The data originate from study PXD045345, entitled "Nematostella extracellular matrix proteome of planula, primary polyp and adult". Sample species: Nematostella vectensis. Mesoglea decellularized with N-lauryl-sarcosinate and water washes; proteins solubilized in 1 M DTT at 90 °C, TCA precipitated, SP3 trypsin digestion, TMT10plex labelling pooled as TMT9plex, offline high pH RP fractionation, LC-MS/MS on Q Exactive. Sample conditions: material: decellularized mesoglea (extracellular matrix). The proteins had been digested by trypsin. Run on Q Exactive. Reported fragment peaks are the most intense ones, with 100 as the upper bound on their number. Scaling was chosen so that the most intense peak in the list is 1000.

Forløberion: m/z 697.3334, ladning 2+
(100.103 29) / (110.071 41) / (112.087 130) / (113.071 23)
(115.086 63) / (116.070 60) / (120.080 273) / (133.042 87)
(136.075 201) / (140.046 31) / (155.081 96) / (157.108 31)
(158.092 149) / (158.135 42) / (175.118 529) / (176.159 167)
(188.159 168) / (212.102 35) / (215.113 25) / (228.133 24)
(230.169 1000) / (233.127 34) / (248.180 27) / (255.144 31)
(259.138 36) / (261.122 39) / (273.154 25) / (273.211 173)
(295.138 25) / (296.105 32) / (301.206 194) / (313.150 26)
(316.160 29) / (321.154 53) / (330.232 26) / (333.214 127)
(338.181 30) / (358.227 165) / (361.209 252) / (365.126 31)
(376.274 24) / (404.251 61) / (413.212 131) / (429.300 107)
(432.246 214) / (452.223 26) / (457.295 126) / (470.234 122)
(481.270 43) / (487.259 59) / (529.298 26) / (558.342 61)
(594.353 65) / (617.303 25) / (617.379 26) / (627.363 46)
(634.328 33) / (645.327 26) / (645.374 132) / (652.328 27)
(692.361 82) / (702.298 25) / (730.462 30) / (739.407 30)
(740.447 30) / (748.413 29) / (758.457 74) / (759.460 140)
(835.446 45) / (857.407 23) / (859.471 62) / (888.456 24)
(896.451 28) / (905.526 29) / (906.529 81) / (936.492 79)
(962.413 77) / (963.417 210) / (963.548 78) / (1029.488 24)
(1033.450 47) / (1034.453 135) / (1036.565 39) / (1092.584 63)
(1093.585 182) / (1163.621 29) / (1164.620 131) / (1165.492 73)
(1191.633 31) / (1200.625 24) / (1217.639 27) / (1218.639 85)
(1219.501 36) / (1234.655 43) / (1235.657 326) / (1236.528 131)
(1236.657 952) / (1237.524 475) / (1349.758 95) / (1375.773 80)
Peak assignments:
| m/z | ion |
|---|---|
| 112.087 | imm(R-NH3) |
| 120.080 | imm(F) |
| 133.042 | imm(C(cam)) |
| 136.075 | imm(Y) |
| 157.108 | y1-H2O |
| 158.092 | y1-NH3 |
| 175.118 | y1 |
| 230.169 | intact tag |
| 321.154 | y2-NH3 |
| 333.214 | a1 |
| 338.181 | y2 |
| 361.209 | b1 |
| 365.126 | internal-FGC(+57.02) |
| 404.251 | a2 |
| 432.246 | b2 |
| 529.298 | b3 |
| 692.361 | b4 |
| 702.298 | y5 |
| 896.451 | b6 |
| 962.413 | y7 |
| 1033.450 | y8 |
First choice: (+229.16)-MAPYFGC(+57.02)YR
P(correct): 0.99
Mods: a TMT 6/10/11-plex tag on the N-terminus and carbamidomethylation on C7
Elemental formula: C61[13C]4H93N14[15N]O15S2
Monoisotopic mass: 1392.6522 Da
Precursor mass error: +0.1 ppm
Bond coverage: 7 of 8
Observed mass: 1392.652 Da
Cleavage: one end was not made by the enzyme
Residues whose order the peaks leave open: F5-G6